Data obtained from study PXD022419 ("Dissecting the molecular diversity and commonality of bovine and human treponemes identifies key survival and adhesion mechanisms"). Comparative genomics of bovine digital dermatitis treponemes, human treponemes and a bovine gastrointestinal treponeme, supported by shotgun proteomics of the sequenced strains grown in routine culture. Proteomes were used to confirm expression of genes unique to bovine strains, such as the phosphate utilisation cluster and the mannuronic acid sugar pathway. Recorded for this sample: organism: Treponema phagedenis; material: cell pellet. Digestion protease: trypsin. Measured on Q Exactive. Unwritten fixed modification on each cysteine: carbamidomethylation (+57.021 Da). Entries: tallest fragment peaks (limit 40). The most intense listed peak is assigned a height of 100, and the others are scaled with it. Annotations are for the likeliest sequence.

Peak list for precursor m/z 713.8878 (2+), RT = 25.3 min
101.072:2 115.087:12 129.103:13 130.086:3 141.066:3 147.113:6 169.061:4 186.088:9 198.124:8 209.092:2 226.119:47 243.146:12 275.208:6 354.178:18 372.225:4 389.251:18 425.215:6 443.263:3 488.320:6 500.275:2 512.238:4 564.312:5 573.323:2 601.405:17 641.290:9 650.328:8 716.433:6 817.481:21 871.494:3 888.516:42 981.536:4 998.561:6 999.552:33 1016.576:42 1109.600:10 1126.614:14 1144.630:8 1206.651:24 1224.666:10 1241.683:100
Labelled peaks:
  147.113 y1 +K
  275.208 y2 +K
  389.251 y3 +N
  488.320 y4 +V
  601.405 y5 +L
  716.433 y6 +D
  817.481 y7 +T
  888.516 y8 +A
  1016.576 y9 +Q
  1144.630 y10 +Q
  1241.683 y11 +P
  186.088 b2 +AN
  129.103 y1-H2O
  130.086 y1-NH3
  372.225 y3-NH3
  871.494 y8-NH3
  998.561 y9-H2O
  999.552 y9-NH3
  500.275 y9-NH3++
  1126.614 y10-H2O
  564.312 y10-NH3++
  1224.666 y11-NH3
  169.061 b2-NH3
  198.124 int PQ-CO
  226.119 int PQ
  243.146 int NK
  354.178 int PQQ
  425.215 int PQQA
  641.290 int PQQATD
  101.072 Imm-Q
Sequence: ANPQQATDLVNKK - near certain, 99%
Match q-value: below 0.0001; Protein match: Aspartyl/glutamyl-tRNA(Asn/Gln) amidotransferase subunit B (gatB, A0A0B7GYJ2)